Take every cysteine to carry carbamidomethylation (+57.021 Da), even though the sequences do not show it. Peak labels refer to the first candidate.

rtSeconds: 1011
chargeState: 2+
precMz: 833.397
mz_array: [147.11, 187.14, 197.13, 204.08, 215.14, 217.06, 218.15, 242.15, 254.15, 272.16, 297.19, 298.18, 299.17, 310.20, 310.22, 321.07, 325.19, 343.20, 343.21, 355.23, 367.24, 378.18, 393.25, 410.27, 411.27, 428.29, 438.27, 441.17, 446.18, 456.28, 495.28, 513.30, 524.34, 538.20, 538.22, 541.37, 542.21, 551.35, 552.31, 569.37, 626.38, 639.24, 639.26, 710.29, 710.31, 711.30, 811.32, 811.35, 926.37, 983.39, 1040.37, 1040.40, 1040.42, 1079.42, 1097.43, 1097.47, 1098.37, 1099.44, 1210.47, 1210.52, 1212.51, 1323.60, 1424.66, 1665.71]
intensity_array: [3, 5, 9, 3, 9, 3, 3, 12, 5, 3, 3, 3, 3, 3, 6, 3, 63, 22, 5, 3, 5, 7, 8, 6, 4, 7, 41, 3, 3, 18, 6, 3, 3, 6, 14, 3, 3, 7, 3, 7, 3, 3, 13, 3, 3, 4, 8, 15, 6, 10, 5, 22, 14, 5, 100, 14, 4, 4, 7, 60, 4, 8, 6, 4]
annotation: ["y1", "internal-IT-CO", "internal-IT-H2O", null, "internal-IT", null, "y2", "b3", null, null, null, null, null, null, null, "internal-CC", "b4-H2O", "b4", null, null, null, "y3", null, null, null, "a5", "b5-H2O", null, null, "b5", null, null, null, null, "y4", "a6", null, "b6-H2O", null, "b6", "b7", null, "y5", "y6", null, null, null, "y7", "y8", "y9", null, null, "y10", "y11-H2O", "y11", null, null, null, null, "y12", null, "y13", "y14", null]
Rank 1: GAITIIGGGDTATCCAK (secure)
Modifications: only the fixed ones
Formula: C67H116N20O25S2
Calculated mass: 1664.7862 Da
Explained intensity: 73%
Source protein: Phosphoglycerate kinase (TASK_LOCUS1785, A0A0R3VWJ0)
Position in protein: 364-380
Neutral mass: 1664.779 Da

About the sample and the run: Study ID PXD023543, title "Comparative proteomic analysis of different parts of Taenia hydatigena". Sample species: Taenia hydatigena. Enzyme: trypsin. Instrument of acquisition: TripleTOF 5600.